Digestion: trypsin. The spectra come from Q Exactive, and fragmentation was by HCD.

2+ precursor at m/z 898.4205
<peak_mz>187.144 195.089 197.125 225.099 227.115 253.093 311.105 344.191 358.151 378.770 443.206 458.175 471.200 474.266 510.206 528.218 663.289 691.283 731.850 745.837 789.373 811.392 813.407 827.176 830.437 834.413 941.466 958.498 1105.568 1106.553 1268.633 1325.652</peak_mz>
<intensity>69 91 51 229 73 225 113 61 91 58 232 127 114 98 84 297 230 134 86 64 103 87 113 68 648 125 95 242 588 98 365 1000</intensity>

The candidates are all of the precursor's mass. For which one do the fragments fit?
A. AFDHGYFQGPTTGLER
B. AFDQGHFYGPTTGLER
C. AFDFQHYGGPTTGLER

Which one? A, AFDHGYFQGPTTGLER. The matched b and y ions number 10 for A, 4 for B and 4 for C.

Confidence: confident
Explained peaks:
195.089	int. HG
225.099	int. DH-CO
253.093	int. DH
358.151	int. HGY
443.206	a4
471.200	b4
474.266	y4
510.206	b5-H2O
528.218	b5
663.289	a6
691.283	b6
789.373	y14²⁺
813.407	y8-NH3
830.437	y8
941.466	y9-NH3
958.498	y9
1105.568	y10
1268.633	y11
1325.652	y12